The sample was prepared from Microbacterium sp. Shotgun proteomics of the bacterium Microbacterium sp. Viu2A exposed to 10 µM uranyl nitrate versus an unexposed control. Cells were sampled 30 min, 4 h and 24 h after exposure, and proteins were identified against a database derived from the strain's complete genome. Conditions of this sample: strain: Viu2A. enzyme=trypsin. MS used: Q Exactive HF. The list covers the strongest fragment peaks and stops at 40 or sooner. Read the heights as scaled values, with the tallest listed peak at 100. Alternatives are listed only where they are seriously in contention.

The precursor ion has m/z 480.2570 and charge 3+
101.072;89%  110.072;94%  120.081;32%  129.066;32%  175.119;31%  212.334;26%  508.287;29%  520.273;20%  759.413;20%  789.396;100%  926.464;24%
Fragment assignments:
* 101.072 = a(2)
* 110.072 = imm(H)
* 120.081 = imm(F)
* 129.066 = b(2)
* 175.119 = y(1)
* 508.287 = y(4)
* 520.273 = y(9)++
* 789.396 = y(7)
* 926.464 = y(8)
Best match: GATGILHSGHSVFR
ID confidence: strong
Modifications: none | Chemical formula: C63H99N21O18 | Explained intensity: 91% | Backbone bonds with an ion: 6 of 13 | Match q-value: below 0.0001 | Precursor neutral mass: 1437.749 Da | Stretches of unproven order: G1-A2, T3-I5, S8-H10, S11-F13